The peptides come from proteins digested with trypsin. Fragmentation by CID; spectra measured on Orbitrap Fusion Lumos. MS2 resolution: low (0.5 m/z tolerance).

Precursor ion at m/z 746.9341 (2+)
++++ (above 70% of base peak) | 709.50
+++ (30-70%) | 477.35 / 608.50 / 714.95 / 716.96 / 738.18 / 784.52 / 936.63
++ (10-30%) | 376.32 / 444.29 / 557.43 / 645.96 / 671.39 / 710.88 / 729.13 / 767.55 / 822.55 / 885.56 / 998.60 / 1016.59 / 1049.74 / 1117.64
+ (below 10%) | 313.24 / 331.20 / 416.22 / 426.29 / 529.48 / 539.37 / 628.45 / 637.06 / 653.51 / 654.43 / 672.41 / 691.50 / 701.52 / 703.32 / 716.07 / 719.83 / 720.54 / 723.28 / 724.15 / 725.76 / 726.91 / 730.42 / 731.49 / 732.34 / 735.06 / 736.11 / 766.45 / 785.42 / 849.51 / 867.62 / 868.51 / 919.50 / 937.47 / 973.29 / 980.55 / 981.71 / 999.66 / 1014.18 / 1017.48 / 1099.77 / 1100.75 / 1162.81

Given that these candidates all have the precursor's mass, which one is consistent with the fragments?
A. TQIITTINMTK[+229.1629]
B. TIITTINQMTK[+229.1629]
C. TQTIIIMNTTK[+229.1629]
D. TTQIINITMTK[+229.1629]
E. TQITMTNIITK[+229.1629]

D. Matched b and y fragment ions: 8 for A, 7 for B, 10 for C, 17 for D and 7 for E.

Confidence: 0.99
Fragment assignments: 709.50 y4, 936.63 y6, 477.35 y2, 784.52 b7, 738.18 p-H2O++, 608.50 y3, 1049.74 y7, 376.32 y1, 822.55 y5, 1016.59 b9, 557.43 b5, 1117.64 b10, 444.29 b4, 767.55 b7-NH3, 885.56 b8, 998.60 b9-H2O, 645.96 y9++, 671.39 b6, 766.45 b7-H2O, 1162.81 y8, 1099.77 b10-H2O, 654.43 b6-NH3, 539.37 b5-H2O, 331.20 b3, 868.51 b8-NH3, 867.62 b8-H2O, 691.50 y4-H2O, 313.24 b3-H2O, 919.50 y6-NH3, 785.42 b7 isotope, 672.41 b6 isotope, 426.29 b4-H2O, 1017.48 b9 isotope, 937.47 y6 isotope, 653.51 b6-H2O, 416.22 a4